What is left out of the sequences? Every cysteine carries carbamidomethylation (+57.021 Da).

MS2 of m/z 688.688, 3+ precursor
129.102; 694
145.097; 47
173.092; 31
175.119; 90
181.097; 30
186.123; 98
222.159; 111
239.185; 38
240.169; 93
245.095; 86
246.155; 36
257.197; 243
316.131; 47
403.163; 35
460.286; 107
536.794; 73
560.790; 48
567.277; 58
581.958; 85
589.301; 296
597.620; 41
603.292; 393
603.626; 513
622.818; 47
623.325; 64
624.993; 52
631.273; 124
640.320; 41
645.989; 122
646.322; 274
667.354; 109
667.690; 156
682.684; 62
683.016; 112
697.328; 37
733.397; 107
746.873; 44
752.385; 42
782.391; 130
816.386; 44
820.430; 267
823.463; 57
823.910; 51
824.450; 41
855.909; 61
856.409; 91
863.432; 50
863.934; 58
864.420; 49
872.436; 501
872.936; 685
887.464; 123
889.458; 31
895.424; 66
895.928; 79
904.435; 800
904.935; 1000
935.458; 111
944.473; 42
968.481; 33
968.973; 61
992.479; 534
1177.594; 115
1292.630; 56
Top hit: KKPM(+15.99)ASLDGKGDSSWTLAR [0.99]
Calculated monoisotopic mass: 2063.0470 Da | Bond coverage: 15 of 18 | Measured neutral mass: 2063.042 Da | Order not fixed by the main ion series: S6-L7, S14-W15, T16-L17
Assignments: 175.119 y(1) +R; 246.155 y(2) +A; 460.286 y(4) +TL; 733.397 y(6) +SW; 820.430 y(7) +S; 935.458 y(8) +D; 992.479 y(9) +G; 560.790 y(10) 2+ +K; 1177.594 y(11) +G; 589.301 y(11) 2+; 1292.630 y(12) +D; 746.873 y(14) 2+ +SL; 782.391 y(15) 2+ +A; 855.909 y(16) 2+ +M(+15.99); 904.435 y(17) 2+ +P; 603.292 y(17) 3+; 968.481 y(18) 2+ +K; 645.989 y(18) 3+; 257.197 b(2) +KK; 129.102 b(2) 2+; 887.464 b(8); 536.794 b(10) 2+ +GK; 622.818 b(12) 2+ +GD; 823.910 y(16)-CH4SO 2+; 872.436 y(17)-CH4SO 2+; 895.424 y(17)-H2O 2+; 895.928 y(17)-NH3 2+; 239.185 b(2)-H2O; 240.169 b(2)-NH3; 823.463 b(8)-CH4SO; 667.354 prec-CH4SO 3+; 682.684 prec-H2O 3+; 683.016 prec-NH3 3+; 186.123 int(GK); 245.095 int(PM(+15.99)); 316.131 int(PM(+15.99)A); 403.163 int(PM(+15.99)AS); 631.273 int(PM(+15.99)ASLD); 603.626 y(17) 3+ 13C; 623.325 b(12) 2+ 13C; 646.322 y(18) 3+ 13C; 667.690 prec-CH4SO 3+ 13C; 856.409 y(16) 2+ 13C; 872.936 y(17)-CH4SO 2+ 13C; 904.935 y(17) 2+ 13C

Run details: Sample species: Homo sapiens. The enzyme used for digestion was trypsin. How were the ions fragmented? By HCD.